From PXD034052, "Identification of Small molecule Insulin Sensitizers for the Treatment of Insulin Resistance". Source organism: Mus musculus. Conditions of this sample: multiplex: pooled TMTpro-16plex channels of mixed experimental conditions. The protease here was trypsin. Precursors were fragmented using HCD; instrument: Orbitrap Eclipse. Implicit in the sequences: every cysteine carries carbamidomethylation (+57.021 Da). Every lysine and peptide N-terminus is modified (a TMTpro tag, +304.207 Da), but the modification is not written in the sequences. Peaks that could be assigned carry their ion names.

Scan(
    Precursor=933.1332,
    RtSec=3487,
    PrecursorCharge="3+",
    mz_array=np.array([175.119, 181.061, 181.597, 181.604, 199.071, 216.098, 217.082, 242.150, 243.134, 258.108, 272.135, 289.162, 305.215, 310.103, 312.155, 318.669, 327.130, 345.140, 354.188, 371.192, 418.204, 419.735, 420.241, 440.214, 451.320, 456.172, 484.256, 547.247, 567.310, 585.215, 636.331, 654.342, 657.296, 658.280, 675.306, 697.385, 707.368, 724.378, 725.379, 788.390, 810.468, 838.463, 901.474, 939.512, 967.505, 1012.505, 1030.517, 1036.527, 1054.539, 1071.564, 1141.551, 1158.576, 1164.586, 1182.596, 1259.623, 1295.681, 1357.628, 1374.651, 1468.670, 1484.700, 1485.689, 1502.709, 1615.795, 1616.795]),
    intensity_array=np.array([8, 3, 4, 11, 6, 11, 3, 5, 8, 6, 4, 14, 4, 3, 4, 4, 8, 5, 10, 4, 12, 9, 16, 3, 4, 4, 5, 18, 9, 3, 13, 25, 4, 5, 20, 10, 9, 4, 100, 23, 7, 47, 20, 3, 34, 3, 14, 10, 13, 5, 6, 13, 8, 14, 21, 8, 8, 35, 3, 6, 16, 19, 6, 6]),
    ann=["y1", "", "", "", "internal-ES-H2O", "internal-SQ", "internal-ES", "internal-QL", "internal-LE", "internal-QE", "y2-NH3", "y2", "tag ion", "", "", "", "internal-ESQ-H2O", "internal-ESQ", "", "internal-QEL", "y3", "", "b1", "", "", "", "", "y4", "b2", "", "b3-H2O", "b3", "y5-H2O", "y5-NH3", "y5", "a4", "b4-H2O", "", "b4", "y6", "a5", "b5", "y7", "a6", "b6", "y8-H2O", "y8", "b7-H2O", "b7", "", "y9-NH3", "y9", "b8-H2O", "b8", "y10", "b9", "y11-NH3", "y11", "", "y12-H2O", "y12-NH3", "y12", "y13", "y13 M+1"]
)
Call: DFSALESQLQDTQELLQEENR [99%]
Precursor error: +1.4 ppm
From protein: Myosin-9 (Myh9, Q8VDD5)
Residues whose order the peaks leave open: none